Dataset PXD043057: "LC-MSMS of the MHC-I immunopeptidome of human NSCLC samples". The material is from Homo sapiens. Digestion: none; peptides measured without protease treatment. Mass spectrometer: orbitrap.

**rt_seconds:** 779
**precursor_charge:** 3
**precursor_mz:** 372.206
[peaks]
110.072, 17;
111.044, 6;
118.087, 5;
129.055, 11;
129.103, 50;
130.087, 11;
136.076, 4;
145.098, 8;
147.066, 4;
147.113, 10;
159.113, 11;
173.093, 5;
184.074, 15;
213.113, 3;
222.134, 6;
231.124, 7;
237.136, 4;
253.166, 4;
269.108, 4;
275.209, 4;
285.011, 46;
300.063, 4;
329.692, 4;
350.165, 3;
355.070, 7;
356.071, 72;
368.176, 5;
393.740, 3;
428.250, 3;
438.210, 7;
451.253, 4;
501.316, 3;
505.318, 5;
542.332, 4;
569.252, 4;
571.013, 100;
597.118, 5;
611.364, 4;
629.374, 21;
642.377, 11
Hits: {"ATSNVHMVKK": "very strong, 99%"}
Formula: C47H83N15O14S | Monoisotopic mass: 1113.5965 Da | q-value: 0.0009 | From protein: KN motif and ankyrin repeat domain-containing protein 2 (KANK2, Q63ZY3) | Residues: 395-404 | Taxon: Homo sapiens | Precursor neutral mass: 1113.596 Da
Fragment ions:
110.072 → imm(H)
129.103 → y1-H2O
130.087 → y1-NH3
145.098 → a2
147.113 → y1
173.093 → b2
253.166 → y4 2+
275.209 → y2
428.250 → y7 2+
505.318 → y4
642.377 → y5